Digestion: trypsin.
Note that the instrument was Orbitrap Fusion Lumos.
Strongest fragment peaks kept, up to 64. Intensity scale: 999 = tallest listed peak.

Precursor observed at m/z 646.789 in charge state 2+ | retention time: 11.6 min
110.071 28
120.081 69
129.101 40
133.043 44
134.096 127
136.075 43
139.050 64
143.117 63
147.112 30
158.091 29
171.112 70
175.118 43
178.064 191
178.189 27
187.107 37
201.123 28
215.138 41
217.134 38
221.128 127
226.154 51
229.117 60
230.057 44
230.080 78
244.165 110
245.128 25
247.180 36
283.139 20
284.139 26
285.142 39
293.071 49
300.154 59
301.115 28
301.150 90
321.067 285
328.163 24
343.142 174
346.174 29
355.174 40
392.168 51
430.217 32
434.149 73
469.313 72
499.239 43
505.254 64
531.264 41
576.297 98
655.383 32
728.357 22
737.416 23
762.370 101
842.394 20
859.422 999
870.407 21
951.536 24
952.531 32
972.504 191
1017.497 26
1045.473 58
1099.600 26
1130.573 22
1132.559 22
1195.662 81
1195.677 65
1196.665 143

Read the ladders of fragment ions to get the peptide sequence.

The precursor's neutral mass is 1291.563 Da, given m/z 646.789 and charge 2+.

y ions in order from the C-terminus, measured from water plus a proton (19.018):
y1 175.118: +156.100 = R
y3 392.168: +217.050 = tentatively C(+57.02) + G, order unknown
y4 505.254: +113.086 = L/I
y5 576.297: +71.043 = A
y6 762.370: +186.073 = W
y7 859.422: +97.052 = P
y8 972.504: +113.082 = L/I
From the final y ion to the full peptide (MH+): 320.07 = a mass that would fit C(+57.02) + C(+57.02)

b series | from N-terminus | start H+ (1.007):
b2 321.067: +320.060 = a mass that would fit C(+57.02) + C(+57.02)
b3 434.149: +113.082 = L/I

These singly charged ions give only part of the sequence: {320.060}LPWAL{217.050}R. L is written for L/I.

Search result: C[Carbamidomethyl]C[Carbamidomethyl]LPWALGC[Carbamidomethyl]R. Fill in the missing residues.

C[Carbamidomethyl]C[Carbamidomethyl] accounts for the 320.060 gap (calc. 320.061).
GC[Carbamidomethyl] accounts for the 217.050 gap (calc. 217.052).
Whole peptide: calculated 1291.562 Da, measured 1291.563.

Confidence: 99%
Matched peaks:
133.043  a1+
143.117  int LG-CO
158.091  y1-NH3+
171.112  int LG
175.118  y1+
284.139  int PW
293.071  a2+
321.067  b2+
355.174  int PWA
392.168  y3+
430.217  y7++
434.149  b3+
505.254  y4+
576.297  y5+
762.370  y6+
842.394  y7-NH3+
859.422  y7+
972.504  y8+
1132.559  y9+